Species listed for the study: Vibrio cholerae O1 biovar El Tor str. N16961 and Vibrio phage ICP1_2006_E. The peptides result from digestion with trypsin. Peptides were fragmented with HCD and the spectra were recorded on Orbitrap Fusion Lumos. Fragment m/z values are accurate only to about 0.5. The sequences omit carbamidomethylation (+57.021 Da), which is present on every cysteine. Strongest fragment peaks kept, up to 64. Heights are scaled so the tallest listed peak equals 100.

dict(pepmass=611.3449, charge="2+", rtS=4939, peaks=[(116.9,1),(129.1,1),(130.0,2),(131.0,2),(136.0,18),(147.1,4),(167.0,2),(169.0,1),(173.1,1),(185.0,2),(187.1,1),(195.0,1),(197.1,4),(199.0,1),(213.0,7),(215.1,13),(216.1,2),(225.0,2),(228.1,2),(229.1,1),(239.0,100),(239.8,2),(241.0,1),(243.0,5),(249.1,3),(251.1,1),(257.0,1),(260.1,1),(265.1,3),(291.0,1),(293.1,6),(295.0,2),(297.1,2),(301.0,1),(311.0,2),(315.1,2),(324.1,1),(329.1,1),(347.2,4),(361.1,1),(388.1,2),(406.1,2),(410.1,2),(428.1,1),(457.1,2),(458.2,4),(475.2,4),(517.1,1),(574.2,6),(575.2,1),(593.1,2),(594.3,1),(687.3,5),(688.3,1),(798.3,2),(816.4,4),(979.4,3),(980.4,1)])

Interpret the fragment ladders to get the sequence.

In neutral form, the 2+ precursor at m/z 611.3449 has a mass of 1220.675 Da.

The y ions, taken from the C-terminus, build up from water plus a proton (19.018):
y1 147.1: +128.1 = K/Q
y3 347.2: +200.1 = maybe A + E, or L/I + S, or T + V; order not shown
y4 475.2: +128.0 = K/Q
y5 574.2: +99.0 = V
y6 687.3: +113.1 = L/I
y7 816.4: +129.1 = E
y8 979.4: +163.0 = Y
MH+ exceeds the last y ion by 242.3, corresponding to maybe E + L/I, or K/Q + N; order not shown

Result: <242.3>YELV(K/Q)<200.1>(K/Q), incomplete where a mass is shown. Mass does not tell L from I, so L stands for either.

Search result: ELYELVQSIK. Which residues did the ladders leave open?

242.3: EL, 242.127 by calculation
200.1: SI, 200.116 by calculation
The whole peptide comes to 1220.665 Da, against 1220.675 measured.

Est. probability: 0.99
Annotated peaks:
136.0  imm. Y
147.1  y1
215.1  a2
347.2  y3
406.1  b3
458.2  y4-NH3
475.2  y4
574.2  y5
575.2  y5 isotope
687.3  y6
688.3  y6 isotope
798.3  y7-H2O
816.4  y7
979.4  y8
980.4  y8 isotope